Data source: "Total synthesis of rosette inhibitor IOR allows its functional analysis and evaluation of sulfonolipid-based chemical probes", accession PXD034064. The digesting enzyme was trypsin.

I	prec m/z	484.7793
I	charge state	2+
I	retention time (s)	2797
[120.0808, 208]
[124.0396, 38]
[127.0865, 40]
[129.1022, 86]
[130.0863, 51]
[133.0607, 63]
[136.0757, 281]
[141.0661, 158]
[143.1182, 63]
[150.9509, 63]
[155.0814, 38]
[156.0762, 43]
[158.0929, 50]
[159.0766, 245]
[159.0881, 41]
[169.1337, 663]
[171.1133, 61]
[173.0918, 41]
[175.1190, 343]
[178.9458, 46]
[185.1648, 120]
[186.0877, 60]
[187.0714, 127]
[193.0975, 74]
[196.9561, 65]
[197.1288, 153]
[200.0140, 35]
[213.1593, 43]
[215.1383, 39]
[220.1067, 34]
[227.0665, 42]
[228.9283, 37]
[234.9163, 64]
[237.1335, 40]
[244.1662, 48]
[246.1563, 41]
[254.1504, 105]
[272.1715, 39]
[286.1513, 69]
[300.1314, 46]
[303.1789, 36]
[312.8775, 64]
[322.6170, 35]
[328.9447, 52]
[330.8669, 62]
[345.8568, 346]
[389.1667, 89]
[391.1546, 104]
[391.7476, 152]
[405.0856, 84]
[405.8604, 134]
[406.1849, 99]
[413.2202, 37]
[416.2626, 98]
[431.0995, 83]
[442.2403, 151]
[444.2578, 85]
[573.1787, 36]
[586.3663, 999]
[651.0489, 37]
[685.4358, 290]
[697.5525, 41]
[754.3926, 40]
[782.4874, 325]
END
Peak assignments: y1 = 175.1190, y2 = 303.1789, y3 = 416.2626, y5 = 586.3663, y6 = 685.4358, y7 = 782.4874, y7²⁺ = 391.7476, b2 = 187.0714, y1-NH3 = 158.0929, y2-NH3 = 286.1513, a2 = 159.0766, PVG internal = 254.1504
Leading candidate: GEPVGLLQR
Confidence: 99%
Modified residues: none
Calculated mass: 967.5451 Da
Precursor error: -1.1 ppm
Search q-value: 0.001